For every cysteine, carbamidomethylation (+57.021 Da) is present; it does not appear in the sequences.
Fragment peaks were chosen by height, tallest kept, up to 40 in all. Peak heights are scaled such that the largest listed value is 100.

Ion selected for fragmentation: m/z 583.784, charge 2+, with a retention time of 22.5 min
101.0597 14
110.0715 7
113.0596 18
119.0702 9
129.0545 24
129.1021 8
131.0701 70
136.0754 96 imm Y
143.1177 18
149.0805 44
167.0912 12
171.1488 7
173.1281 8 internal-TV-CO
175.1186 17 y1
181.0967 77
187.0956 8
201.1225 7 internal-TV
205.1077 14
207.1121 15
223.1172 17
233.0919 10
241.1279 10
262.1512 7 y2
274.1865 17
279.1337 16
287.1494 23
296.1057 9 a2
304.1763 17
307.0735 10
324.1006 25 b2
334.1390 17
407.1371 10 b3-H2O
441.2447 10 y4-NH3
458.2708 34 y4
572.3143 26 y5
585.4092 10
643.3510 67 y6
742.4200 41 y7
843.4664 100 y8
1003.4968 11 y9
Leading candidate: YCTVANPVSR
Confidence: 99%
Other possibilities: -
PTMs: only the fixed ones; Formula: C49H79N15O16S; Intensity explained: 49%; Bond coverage: 8 of 9; Source protein: Major vault protein (MVP, Q14764); Taxon: Homo sapiens; Measured neutral mass: 1165.553 Da; Order taken from the database: P7-V8

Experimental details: The sample was obtained from Homo sapiens. Conditions of this sample: run type: fraction series; strain: MHCC97H; material: cells; health: hepatocellular carcinoma; method: Q Exactive, data-dependent LC-MS/MS. Peptides were fragmented with HCD.